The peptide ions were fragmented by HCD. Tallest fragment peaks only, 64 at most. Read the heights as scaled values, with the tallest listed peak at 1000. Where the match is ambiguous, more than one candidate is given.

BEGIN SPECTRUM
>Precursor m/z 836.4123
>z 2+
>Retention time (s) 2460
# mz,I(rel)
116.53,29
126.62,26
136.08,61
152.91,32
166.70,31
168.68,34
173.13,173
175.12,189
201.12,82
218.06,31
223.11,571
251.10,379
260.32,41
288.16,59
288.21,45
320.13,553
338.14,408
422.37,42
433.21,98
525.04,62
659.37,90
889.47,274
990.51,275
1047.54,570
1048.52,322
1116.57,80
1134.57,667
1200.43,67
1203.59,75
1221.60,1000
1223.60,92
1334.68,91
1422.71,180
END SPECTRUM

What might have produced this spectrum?
1. SYSLSSGTTEEELLR (confidence 99%)

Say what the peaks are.
  136.08 imm. Y
  173.13 int SL-CO
  175.12 y1
  201.12 int SL
  223.11 a2
  251.10 b2
  288.16 int SLS
  288.21 y2
  320.13 b3-H2O
  338.14 b3
  433.21 b4-H2O
  659.37 y5
  889.47 y7
  990.51 y8
  1047.54 y9
  1116.57 y10-H2O
  1134.57 y10
  1203.59 y11-H2O
  1221.60 y11
  1334.68 y12